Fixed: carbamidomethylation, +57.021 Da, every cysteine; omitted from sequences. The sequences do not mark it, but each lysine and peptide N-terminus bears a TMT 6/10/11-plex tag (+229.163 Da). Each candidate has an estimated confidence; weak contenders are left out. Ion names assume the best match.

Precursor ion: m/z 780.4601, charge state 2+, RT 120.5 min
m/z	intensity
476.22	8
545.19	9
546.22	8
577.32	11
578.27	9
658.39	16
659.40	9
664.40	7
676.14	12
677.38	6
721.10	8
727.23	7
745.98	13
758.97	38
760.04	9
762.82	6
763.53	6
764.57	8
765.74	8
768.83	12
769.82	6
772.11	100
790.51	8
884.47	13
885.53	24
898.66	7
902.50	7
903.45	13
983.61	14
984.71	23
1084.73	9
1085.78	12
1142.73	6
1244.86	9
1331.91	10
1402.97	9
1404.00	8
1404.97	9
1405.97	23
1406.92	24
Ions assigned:
476.22: y4
577.32: y5
676.14: y6
902.50: y8
545.19: b3
658.39: b4
884.47: b6
983.61: b7
1084.73: b8
885.53: y8-NH3
659.40: b4 M+1
Leading candidate: SNNLLLVTGPFR
Assignment confidence: strong, 85%
Formula: C68[13C]4H119N18[15N]O19 | Monoisotopic mass: 1558.9034 Da | Bond coverage: 5 of 11 | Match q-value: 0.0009 | Observed mass: 1558.906 Da | Order not shown by the fragments: S1-N3, G9-R12

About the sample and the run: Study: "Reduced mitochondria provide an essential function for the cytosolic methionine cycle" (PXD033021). The sample originates from Paratrimastix pyriformis. The proteins had been digested by trypsin. The fragmentation method was CID, and the measurements were made on Orbitrap Fusion. Fragment m/z values are accurate only to about 0.5.